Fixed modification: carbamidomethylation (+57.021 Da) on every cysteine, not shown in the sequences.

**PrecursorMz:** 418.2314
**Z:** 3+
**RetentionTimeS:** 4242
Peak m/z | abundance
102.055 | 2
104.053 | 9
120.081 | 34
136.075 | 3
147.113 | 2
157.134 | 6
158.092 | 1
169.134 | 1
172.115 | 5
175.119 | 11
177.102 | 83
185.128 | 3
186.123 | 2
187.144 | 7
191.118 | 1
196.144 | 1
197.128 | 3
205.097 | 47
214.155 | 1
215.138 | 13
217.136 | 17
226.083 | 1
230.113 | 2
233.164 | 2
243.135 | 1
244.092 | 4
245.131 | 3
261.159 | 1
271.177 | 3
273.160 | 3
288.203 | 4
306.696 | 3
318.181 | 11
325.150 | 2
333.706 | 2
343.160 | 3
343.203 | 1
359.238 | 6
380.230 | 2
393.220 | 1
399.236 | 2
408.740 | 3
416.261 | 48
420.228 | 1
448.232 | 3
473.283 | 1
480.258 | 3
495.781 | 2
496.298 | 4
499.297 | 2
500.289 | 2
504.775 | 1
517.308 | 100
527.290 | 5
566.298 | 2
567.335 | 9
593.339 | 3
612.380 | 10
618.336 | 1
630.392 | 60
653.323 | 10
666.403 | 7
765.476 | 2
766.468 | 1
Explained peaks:
175.119,y1+
359.238,y3+
496.298,y4+
567.335,y5+
666.403,y6+
333.706,y6++
765.476,y7+
245.131,b2+
158.092,y1-NH3+
495.781,y9-H2O++
217.136,a2+
102.055,immonium E
104.053,immonium M
Potential peptides:
1) MIENVVAHLAR, probability 0.90
Chemical formula: C54H93N17O15S; Theoretical neutral mass: 1251.6758 Da; Bond coverage: 7 of 10; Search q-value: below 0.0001; Precursor neutral mass: 1251.672 Da; Order not fixed by the main ion series: M1-I2, E3-N4, L9-A10

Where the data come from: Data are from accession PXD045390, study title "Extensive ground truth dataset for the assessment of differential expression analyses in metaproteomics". The sample was digested using trypsin. Fragmentation: HCD; instrument: Orbitrap Exploris 480.